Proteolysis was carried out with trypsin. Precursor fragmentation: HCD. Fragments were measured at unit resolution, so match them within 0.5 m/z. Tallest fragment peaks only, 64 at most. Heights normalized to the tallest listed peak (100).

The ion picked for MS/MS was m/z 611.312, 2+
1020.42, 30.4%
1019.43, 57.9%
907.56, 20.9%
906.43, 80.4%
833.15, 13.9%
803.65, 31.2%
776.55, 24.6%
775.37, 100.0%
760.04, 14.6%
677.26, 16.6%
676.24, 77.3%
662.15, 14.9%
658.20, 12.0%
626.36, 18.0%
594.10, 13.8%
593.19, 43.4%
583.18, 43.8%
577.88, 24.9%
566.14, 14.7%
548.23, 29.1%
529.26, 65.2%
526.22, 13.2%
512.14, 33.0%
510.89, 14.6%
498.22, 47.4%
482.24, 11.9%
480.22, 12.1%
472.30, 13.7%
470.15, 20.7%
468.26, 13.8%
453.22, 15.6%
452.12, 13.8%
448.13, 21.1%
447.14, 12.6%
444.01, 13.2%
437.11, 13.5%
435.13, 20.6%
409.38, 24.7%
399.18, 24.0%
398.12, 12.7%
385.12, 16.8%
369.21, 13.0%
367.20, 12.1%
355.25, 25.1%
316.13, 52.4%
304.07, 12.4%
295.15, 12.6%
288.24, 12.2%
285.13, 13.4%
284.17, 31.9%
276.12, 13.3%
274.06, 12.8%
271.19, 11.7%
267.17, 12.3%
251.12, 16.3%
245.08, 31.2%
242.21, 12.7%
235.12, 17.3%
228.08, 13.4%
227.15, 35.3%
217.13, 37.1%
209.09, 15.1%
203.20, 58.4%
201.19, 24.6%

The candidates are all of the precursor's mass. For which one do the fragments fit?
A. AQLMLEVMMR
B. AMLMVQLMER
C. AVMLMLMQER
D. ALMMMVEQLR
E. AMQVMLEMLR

Best fit: B
b and y ions matched in the spectrum: 3 for A, 10 for B, 3 for C, 7 for D and 5 for E.

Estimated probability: 99%
Peak annotations: b2 = 203.20, y2 = 304.07, b3 = 316.13, y3 = 435.13, b4 = 447.14, y4 = 548.23, y5 = 676.24, y5 13C = 677.26, y6 = 775.37, y6 13C = 776.55, y7 = 906.43, y7 13C = 907.56, y8 = 1019.43, y8 13C = 1020.42